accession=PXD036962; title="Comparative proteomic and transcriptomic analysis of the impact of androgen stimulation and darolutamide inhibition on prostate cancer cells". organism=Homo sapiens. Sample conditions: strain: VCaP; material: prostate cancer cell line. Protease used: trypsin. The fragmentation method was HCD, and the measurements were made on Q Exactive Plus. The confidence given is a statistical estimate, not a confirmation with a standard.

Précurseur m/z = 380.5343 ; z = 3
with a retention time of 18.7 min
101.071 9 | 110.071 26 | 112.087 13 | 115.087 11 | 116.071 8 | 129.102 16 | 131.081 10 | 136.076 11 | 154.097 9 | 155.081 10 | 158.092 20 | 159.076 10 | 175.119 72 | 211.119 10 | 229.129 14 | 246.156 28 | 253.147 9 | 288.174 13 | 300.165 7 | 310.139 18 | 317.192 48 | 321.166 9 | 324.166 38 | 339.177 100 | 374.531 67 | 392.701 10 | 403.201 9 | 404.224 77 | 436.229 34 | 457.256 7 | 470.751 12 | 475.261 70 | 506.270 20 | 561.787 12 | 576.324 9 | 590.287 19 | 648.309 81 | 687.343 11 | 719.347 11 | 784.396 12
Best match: QARPPDASAAR, very strong
PTMs: none | Formula: C46H78N18O16 | Monoisotopic mass: 1138.5843 Da | Mass error: -2.8 ppm | Matched intensity: 84% | Bonds covered: 10 of 10 | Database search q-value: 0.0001 | Source protein: Protein Wiz (WIZ, O95785) | Species: Homo sapiens | Measured neutral mass: 1138.581 Da | Order not shown by the fragments: none
Interpreted peaks: 339.18 b3-NH3; 648.31 b6-NH3; 404.22 y4; 175.12 y1; 475.26 y5; 374.53 prec-H2O(3+); 317.19 y3; 324.17 b6-H2O(2+); 436.23 b4-NH3; 246.16 y2; 506.27 y10(2+); 158.09 y1-NH3; 590.29 y6; 310.14 internal-PPD; 229.13 y2-NH3; 112.09 immonium R-NH3; 470.75 y9(2+); 784.40 y8; 719.35 b7-NH3; 687.34 y7; 131.08 internal-AS-CO; 159.08 internal-AS; 392.70 y8(2+); 403.20 b8-H2O(2+); 101.07 a1; 300.17 y3-NH3; 457.26 y5-H2O